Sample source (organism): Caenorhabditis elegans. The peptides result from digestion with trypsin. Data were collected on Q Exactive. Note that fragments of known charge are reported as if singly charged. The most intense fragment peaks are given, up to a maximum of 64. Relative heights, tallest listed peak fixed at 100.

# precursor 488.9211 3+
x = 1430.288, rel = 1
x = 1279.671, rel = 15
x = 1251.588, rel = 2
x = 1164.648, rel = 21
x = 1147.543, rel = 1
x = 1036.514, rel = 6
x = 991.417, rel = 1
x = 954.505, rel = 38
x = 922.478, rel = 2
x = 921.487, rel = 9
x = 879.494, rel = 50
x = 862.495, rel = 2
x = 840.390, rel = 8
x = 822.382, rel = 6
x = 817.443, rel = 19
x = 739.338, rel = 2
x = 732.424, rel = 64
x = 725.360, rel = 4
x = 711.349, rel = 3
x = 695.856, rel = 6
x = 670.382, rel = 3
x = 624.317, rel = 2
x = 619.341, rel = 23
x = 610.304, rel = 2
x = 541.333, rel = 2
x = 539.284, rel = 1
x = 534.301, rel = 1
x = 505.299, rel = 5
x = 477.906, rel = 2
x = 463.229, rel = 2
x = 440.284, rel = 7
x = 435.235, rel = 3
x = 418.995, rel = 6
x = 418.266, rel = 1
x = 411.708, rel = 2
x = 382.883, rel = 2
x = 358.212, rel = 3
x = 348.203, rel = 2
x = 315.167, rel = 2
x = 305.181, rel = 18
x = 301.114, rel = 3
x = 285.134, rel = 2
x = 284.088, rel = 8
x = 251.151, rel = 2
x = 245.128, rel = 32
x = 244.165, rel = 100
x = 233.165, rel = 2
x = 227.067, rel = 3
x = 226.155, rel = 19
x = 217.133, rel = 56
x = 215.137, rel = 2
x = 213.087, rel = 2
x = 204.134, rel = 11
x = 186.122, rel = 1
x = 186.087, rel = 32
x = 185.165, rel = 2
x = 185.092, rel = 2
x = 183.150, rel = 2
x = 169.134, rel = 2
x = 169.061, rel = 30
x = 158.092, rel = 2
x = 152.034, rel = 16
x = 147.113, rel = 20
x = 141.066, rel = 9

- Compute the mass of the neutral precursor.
  Computed: 1463.741 Da. Method: (m/z − 1.00728) × 3.

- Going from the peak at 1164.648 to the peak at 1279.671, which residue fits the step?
  The residue matching the gap of 115.023 is aspartate (D), residue mass 115.027.

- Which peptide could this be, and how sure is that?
  GQDPLHFETPVPK
Chance of being right: 0.99

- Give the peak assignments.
  147.113  y1
158.092  a2
169.061  b2-NH3
185.092  internal DP-CO
186.087  b2
213.087  internal DP
226.155  y2-H2O
244.165  y2
251.151  internal LH
284.088  b3-NH3
285.134  internal HF
301.114  b3
348.203  internal PLH
440.284  y4
463.229  internal DPLH
534.301  y9 2+
541.333  y5
624.317  internal PLHFE
670.382  y6
695.856  y12-NH3 2+
725.360  internal PLHFET
817.443  y7
954.505  y8
1164.648  y10
1279.671  y11

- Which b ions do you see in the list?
  b2 and b3.